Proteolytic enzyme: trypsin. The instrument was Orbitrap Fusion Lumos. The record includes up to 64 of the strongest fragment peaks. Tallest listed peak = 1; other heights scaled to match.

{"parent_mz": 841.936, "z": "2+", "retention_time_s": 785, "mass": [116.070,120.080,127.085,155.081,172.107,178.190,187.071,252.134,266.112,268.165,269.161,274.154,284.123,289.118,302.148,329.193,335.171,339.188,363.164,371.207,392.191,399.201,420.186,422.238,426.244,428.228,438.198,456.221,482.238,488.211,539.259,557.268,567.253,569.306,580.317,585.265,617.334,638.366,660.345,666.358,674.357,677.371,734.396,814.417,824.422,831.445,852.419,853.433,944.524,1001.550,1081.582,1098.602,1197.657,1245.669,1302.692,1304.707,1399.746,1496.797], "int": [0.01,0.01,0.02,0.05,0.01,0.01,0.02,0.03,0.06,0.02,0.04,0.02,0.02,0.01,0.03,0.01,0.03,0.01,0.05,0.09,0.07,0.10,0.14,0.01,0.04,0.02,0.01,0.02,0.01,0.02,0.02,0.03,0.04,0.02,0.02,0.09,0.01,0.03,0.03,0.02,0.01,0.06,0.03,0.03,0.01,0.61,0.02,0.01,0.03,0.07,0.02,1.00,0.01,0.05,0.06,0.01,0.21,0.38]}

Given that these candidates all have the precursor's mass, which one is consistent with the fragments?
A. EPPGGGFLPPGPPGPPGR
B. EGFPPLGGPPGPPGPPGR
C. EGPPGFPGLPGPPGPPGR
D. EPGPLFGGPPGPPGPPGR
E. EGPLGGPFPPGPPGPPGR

Choose C, EGPPGFPGLPGPPGPPGR. For the b and y ions, the match counts are 10 for A, 9 for B, 18 for C, 10 for D and 11 for E.

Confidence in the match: 0.99
Interpreted peaks:
y12: 1098.602
y9: 831.445
y16: 1496.797
y15: 1399.746
b5-H2O: 420.186
internal-PPGF: 399.201
b6: 585.265
y11: 1001.550
y14: 1302.692
y7: 677.371
b3-H2O: 266.112
internal-GP: 155.081
y13: 1245.669
b4-H2O: 363.164
y4: 426.244
b6-H2O: 567.253
a6: 557.268
y7-NH3: 660.345
internal-PGF: 302.148
internal-GPP: 252.134
y10: 944.524
y9-NH3: 814.417
y8: 734.396
y6: 580.317
b3: 284.123
y12-NH3: 1081.582
internal-PGFPGL: 569.306
internal-PGFPG: 456.221
internal-PGL: 268.165
b2: 187.071
internal-GP-CO: 127.085
b9: 852.419
b5: 438.198
internal-PGLPG: 422.238
imm F: 120.080
y3: 329.193